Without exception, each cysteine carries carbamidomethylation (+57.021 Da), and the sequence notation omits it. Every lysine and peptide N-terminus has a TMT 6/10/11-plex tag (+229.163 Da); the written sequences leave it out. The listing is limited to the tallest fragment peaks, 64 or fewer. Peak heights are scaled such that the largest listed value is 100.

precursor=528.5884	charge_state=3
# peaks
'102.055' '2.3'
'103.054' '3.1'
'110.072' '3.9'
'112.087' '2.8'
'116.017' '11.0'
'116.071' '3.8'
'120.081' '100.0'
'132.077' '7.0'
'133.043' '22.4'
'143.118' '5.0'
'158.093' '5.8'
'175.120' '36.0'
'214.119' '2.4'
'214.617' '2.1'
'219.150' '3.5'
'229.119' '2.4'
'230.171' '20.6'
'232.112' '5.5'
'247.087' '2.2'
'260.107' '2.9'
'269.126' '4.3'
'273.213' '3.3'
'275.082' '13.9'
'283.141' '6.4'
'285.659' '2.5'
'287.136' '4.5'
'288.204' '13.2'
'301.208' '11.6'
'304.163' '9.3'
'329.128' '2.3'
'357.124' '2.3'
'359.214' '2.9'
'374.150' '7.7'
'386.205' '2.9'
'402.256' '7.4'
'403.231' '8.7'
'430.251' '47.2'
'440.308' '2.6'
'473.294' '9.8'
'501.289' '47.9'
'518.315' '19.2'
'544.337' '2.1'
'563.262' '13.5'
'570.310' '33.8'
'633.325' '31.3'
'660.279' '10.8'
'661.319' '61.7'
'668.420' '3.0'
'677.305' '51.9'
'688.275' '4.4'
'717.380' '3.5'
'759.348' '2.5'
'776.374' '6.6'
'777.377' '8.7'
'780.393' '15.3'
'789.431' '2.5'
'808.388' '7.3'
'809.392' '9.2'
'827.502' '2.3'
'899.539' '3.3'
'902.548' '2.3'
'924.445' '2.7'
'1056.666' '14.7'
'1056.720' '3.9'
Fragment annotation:
y1 175.120
y2 304.163
y3 403.231
y4 563.262
y5 677.305
y6 776.374
b1 301.208
b2 430.251
b3 501.289
b4 661.319
b5 808.388
y1-NH3 158.093
y2-NH3 287.136
y3-NH3 386.205
y5-NH3 660.279
y6-NH3 759.348
a1 273.213
a2 402.256
a3 473.294
a4 633.325
a5 780.393
internal VN 214.119
internal VE 229.119
internal CV-CO 232.112
internal NC-CO 247.087
internal CV 260.107
internal NC 275.082
internal VNC 374.150
imm(E) 102.055
imm(R-NH3) 112.087
imm(F) 120.081
imm(C(cam)) 133.043
cleaved tag 230.171
Shortlist: {"AEACFVNCVER": "confident, 99%"}
Mods: only the fixed ones; Monoisotopic mass: 1582.7435 Da; Error: -0.1 ppm; Bond coverage: 10 of 10; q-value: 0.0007; Protein's organism: Homo sapiens; Measured neutral mass: 1582.743 Da

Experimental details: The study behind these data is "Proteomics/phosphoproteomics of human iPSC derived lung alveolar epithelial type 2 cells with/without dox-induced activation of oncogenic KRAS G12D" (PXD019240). In terms of species, the sample is from Homo sapiens. Recorded for this sample: strain: iPSC line with NKX2-1 GFP and SFTPC tdTomato reporters; material: iPSC-derived alveolar epithelial type 2 cells; genotype: doxycycline-inducible KRAS G12D in AAVS1; extract: whole proteome; tmt mix: doxycycline vs vehicle. enzyme=trypsin. Source instrument: Q Exactive HF-X. Multiply charged fragments may be listed at their singly charged m/z, since the data were charge-deconvoluted.